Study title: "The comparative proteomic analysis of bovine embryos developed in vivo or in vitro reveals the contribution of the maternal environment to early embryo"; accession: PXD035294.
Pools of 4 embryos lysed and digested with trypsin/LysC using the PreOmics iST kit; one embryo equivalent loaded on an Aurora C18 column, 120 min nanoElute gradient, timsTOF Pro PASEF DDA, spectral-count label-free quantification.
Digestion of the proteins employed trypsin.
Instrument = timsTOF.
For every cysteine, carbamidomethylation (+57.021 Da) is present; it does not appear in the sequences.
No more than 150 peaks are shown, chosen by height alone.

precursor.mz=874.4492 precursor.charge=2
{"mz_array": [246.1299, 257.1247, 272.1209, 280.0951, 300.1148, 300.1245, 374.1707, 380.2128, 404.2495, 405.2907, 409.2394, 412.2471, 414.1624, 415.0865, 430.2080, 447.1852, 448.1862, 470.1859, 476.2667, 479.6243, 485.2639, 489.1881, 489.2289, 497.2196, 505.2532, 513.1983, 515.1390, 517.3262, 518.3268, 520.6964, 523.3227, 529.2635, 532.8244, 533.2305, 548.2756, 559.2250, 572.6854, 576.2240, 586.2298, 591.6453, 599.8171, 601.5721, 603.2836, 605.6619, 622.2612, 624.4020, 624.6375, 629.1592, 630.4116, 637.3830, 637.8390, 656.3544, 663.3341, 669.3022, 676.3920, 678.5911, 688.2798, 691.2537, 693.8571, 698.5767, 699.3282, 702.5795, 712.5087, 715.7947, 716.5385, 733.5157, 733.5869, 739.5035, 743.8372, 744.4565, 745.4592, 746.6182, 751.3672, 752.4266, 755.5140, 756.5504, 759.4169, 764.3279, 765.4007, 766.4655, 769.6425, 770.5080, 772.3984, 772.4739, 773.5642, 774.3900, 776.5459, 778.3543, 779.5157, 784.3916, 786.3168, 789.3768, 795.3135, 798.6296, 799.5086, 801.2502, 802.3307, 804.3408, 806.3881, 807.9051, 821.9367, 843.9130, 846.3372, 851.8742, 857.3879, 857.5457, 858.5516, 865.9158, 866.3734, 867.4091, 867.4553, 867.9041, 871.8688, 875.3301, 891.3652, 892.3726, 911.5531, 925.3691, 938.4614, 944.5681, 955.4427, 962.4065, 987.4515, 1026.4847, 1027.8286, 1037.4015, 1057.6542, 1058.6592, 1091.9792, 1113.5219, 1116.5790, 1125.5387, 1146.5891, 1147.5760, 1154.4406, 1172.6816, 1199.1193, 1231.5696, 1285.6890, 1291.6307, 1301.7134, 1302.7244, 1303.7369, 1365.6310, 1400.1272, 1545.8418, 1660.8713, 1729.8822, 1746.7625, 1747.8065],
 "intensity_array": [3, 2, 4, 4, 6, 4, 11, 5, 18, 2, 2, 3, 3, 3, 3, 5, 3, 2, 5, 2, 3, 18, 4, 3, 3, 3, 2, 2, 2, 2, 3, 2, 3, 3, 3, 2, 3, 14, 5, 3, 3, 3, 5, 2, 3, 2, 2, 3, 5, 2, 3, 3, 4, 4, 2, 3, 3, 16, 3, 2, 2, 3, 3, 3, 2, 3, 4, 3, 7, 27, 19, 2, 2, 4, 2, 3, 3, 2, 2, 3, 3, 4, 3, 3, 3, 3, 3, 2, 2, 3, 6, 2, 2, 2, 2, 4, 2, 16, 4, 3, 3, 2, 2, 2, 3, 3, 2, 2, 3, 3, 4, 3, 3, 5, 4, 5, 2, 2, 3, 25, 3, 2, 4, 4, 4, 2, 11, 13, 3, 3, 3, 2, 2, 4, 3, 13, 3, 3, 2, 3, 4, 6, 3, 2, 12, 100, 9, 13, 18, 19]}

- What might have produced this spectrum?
  SDPFEDLSLNLLAVSK
Chance of being right: 99%

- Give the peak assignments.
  [(272.1209, "a(3)"), (300.1148, "b(3)"), (374.1707, "internal-PFE"), (404.2495, "y(4)"), (447.1852, "b(4)"), (448.1862, "b(4) iso1"), (517.3262, "y(5)"), (576.2240, "b(5)"), (630.4116, "y(6)"), (691.2537, "b(6)"), (744.4565, "y(7)"), (745.4592, "y(7) iso1"), (786.3168, "b(7)-H2O"), (804.3408, "b(7)"), (821.9367, "y(15)-H2O^2"), (857.5457, "y(8)"), (858.5516, "y(8) iso1"), (891.3652, "b(8)"), (944.5681, "y(9)"), (1057.6542, "y(10)"), (1058.6592, "y(10) iso1"), (1172.6816, "y(11)"), (1231.5696, "b(11)"), (1301.7134, "y(12)"), (1302.7244, "y(12) iso1"), (1303.7369, "y(12) iso2"), (1545.8418, "y(14)"), (1660.8713, "y(15)")]

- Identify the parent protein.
  Synaptojanin-1 (SYNJ1, A0A3Q1MIH5), residues 1459 to 1474.

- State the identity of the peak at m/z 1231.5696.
  That's b(11) at m/z 1231.5696, in other words the first 11 residues (SDPFEDLSLNL), charge 1+.

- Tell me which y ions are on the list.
  y4, y5, y6, y7, y8, y9, y10, y11, y12, y14 and y15.

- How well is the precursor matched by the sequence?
  Calc. m/z 874.4593, error -11.5 ppm.